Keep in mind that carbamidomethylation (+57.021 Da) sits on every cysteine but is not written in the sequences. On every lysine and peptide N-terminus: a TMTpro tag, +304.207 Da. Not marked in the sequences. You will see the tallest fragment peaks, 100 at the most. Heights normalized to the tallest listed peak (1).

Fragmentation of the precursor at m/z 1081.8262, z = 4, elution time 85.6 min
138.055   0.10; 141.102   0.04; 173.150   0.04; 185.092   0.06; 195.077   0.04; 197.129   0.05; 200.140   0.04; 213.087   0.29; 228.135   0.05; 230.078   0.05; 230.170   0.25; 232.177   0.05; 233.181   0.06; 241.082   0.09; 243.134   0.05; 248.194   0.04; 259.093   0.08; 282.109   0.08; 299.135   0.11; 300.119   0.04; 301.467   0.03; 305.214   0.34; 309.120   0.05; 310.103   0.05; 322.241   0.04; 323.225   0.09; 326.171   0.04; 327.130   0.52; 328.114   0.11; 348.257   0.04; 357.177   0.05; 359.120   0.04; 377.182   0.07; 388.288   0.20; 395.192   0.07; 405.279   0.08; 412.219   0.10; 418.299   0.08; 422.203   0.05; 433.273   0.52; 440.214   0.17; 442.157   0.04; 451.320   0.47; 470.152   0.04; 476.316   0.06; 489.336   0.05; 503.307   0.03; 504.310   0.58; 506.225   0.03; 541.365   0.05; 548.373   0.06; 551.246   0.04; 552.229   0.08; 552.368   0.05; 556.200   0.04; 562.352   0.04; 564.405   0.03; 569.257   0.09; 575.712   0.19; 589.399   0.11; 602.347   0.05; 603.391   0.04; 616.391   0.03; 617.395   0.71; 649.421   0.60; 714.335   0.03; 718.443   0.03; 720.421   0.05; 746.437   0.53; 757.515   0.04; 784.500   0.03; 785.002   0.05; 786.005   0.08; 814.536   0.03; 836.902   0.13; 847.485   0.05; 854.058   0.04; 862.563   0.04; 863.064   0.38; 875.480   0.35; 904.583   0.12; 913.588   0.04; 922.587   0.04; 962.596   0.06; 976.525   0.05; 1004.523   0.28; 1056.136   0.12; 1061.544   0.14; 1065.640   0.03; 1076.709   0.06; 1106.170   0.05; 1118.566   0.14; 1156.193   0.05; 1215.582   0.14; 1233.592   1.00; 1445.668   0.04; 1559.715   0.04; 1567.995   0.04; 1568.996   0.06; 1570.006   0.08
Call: QAIEEEGGDPDNIELTVSTDT[Phospho]PNKKPTK as its M+1 isotope, 65%; alternatively QAIEEEGGDPDNIELTVS[Phospho]TDTPNKKPTK as its M+1 isotope, 20%; alternatively QAIEEEGGDPDNIELTVST[Phospho]DTPNKKPTK as its M+1 isotope, 10%
Protein: SAFB-like transcription modulator (Sltm, Q8CH25)
Position in protein: 54-81
Neutral mass: 4323.276 Da (M+1 peak)
Identified fragments (best match): 1233.592 = b9 | 617.395 = b3 | 649.421 = y3 | 504.310 = b2 | 746.437 = b4 | 327.130 = int. PDN | 433.273 = b1 | 451.320 = y1 | 863.064 = y7++ | 875.480 = b5 | 305.214 = whole tag | 213.087 = int. DP | 1004.523 = b6 | 575.712 = y7+++ | 440.214 = int. PDNI | 1215.582 = b9-H2O | 1118.566 = b8 | 1061.544 = b7 | 904.583 = y8-H3PO4++ | 1056.136 = y11-H3PO4++ | 589.399 = a3 | 328.114 = int. DPD | 241.082 = int. EE-H2O | 569.257 = int. PDNIE | 405.279 = a1 | 259.093 = int. EE | 185.092 = int. DP-CO | 1076.709 = int. PNKK | 476.316 = a2 | 1156.193 = y13-H3PO4++ | 541.365 = y4++ | 230.078 = int. DN | 847.485 = a5 | 976.525 = a6 | 243.134 = int. IE | 228.135 = int. NI | 357.177 = int. NIE | 552.368 = y2 | 442.157 = int. DPDN | 1445.668 = b11 | 359.120 = int. EGGD | 1559.715 = b12 | 200.140 = int. NI-CO | 854.058 = y7-H2O++ | 757.515 = y5++ | 718.443 = a4 | 814.536 = y6++

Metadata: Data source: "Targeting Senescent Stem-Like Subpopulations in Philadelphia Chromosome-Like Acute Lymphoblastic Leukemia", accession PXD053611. The analysed material came from Mus musculus. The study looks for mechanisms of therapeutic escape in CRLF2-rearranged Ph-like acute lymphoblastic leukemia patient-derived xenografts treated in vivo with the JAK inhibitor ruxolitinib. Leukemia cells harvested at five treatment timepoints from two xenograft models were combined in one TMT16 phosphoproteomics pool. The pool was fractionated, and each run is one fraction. Sample conditions: run type: fraction series; material: leukemia cells from xenograft; health: CRLF2-rearranged Ph-like B-cell acute lymphoblastic leukemia; treatment: ruxolitinib in vivo; extract: TiO2 phosphopeptide enrichment; mixed channels: ruxolitinib 0, 3, 7, 28, 56 days in two xenograft models; fraction: 14. Proteolytic enzyme: trypsin. The spectra come from Q Exactive HF, and fragmentation was by HCD.